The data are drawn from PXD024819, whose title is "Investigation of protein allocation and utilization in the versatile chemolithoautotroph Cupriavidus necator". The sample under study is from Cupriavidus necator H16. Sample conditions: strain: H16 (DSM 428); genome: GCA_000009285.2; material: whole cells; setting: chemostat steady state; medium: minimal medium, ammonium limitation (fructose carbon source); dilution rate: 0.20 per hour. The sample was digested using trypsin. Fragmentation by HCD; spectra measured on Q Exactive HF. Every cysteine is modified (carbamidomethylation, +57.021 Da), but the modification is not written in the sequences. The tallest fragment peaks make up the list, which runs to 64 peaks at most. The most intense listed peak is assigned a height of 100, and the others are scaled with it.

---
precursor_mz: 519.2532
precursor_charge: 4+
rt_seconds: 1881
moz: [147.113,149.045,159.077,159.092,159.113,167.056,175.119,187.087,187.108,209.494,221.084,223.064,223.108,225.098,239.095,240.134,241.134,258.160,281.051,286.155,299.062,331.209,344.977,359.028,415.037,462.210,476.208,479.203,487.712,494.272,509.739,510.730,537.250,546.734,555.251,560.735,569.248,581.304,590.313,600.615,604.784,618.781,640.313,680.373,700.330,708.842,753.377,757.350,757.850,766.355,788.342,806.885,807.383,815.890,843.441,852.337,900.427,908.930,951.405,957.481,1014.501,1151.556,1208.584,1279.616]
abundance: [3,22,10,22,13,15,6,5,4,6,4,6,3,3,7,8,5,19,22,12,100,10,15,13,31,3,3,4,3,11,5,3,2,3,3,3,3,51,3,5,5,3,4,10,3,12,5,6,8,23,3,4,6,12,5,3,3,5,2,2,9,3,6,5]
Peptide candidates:
- ASVWVN[+0.9840]HAGHGNYVSYGVR, 0.99
Mods: deamidation on N6
Formula: C93H132N28O27
Theoretical neutral mass: 2072.9817 Da
Error: +1.0 ppm
Intensity explained: 47%
Bonds covered: 16 of 18
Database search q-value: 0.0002
Neutral mass: 2072.984 Da
Order not shown by the fragments: A1-S2, G17-V18
Explained peaks: 159.077 is b2+, 159.092 is W immonium, 159.113 is internal SV-CO, 175.119 is y1+, 187.108 is internal SV, 240.134 is b3-H2O+, 258.160 is internal VW-CO, 286.155 is internal VW, 331.209 is y3+, 494.272 is y4+, 581.304 is y5+, 640.313 is y12++, 680.373 is y6+, 700.330 is y13-NH3++, 708.842 is y13++, 757.350 is y14-H2O++, 757.850 is y14-NH3++, 766.355 is y14++, 806.885 is y15-H2O++, 807.383 is y15-NH3++, 815.890 is y15++, 843.441 is y7+, 908.930 is y16++, 957.481 is y8+, 1014.501 is y9+, 1151.556 is y10+, 1208.584 is y11+, 1279.616 is y12+